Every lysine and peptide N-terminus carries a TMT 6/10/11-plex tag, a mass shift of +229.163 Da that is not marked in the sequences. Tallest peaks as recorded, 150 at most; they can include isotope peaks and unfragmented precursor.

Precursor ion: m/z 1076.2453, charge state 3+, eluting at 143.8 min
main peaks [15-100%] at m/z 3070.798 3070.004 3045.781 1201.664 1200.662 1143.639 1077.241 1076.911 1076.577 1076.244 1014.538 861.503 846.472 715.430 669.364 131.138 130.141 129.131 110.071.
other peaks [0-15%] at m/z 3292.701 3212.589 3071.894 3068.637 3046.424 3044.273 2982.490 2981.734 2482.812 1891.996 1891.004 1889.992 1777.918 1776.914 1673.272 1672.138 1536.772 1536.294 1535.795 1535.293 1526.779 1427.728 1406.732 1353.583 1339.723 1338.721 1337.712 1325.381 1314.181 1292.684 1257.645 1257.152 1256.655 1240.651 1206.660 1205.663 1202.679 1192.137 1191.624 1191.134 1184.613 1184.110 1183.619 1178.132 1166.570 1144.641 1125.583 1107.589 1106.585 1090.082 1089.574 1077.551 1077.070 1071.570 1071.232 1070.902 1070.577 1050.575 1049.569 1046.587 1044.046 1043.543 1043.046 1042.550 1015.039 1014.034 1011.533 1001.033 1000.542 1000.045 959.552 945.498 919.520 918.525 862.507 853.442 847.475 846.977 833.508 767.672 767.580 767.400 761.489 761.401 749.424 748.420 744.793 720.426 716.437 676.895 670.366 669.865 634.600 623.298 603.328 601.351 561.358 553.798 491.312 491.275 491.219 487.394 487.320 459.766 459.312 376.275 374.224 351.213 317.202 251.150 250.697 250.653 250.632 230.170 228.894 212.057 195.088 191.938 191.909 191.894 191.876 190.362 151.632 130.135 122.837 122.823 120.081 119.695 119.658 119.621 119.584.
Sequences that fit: {"SGINFIGMGVSGGELGALHGPSLMPGGQK": 0.99}
Modifications: only the fixed ones | Formula: C136[13C]8H234N36[15N]2O41S2 | Calculated monoisotopic mass: 3225.7044 Da | Precursor mass error: +3.0 ppm | Matched intensity: 71% | Bonds covered: 21 of 28 | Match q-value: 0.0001 | Measured neutral mass: 3225.714 Da
Peak labels:
m/z 110.071: Imm-H
m/z 120.081: Imm-F
m/z 129.131: tag reporter
m/z 130.135: tag reporter
m/z 130.141: tag reporter
m/z 131.138: tag reporter
m/z 195.088: internal-HG
m/z 230.170: tag ion
m/z 251.150: internal-LH
m/z 317.202: b1
m/z 374.224: b2
m/z 376.275: y1
m/z 459.312: a3
m/z 561.358: y3
m/z 601.351: b4
m/z 669.364: y11^2
m/z 669.865: y11^2+i
m/z 670.366: y11^2+2i
m/z 715.430: y5
m/z 716.437: y5+i
m/z 720.426: a5
m/z 748.420: b5
m/z 749.424: b5+i
m/z 833.508: a6
m/z 846.472: y6
m/z 847.475: y6+i
m/z 861.503: b6
m/z 862.507: b6+i
m/z 918.525: b7
m/z 919.520: b7+i
m/z 959.552: y7
m/z 1011.533: y19^2
m/z 1014.034: b19^2
m/z 1014.538: b19^2+i
m/z 1015.039: b19^2+2i
m/z 1042.550: b20^2
m/z 1043.046: b20^2+i
m/z 1043.543: b20^2+2i
m/z 1044.046: b20^2+3i
m/z 1046.587: y8
m/z 1049.569: b8
m/z 1050.575: b8+i
m/z 1070.577: precursor-NH3^3
m/z 1070.902: precursor-NH3^3+i
m/z 1071.232: precursor-NH3^3+2i
m/z 1071.570: precursor-NH3^3+3i
m/z 1076.244: precursor^3
m/z 1076.577: precursor^3+i
m/z 1076.911: precursor^3+2i
m/z 1077.241: precursor^3+3i
m/z 1089.574: y21^2
m/z 1090.082: y21^2+i
m/z 1106.585: b9
m/z 1107.589: b9+i
m/z 1125.583: b22-H2O^2
m/z 1143.639: y9
m/z 1144.641: y9+i
m/z 1183.619: y23^2
m/z 1191.134: b23^2
m/z 1200.662: y10
m/z 1201.664: y10+i
m/z 1205.663: b10
m/z 1206.660: b10+i
m/z 1256.655: b24^2
m/z 1257.152: b24^2+i
m/z 1257.645: b24^2+2i
m/z 1292.684: b11
m/z 1337.712: y11
m/z 1338.721: y11+i
m/z 1339.723: y11+2i
m/z 1406.732: b13
m/z 1776.914: b17
m/z 1777.918: b17+i
m/z 1889.992: b18
m/z 1891.004: b18+i
m/z 1891.996: b18+2i

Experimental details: The sample was taken from Lacticaseibacillus rhamnosus. Conditions of this sample: strain: BS-Pro-8 (KCTC 15876BP); material: bacterial vesicles (extracellular vesicles and cell-derived vesicles, pooled); method: TMT 6-plex, nano-LC C18, Orbitrap Exploris 480; tmt channels: extracellular vesicles and cell-derived vesicles. Protease: trypsin. The method of fragmentation was HCD.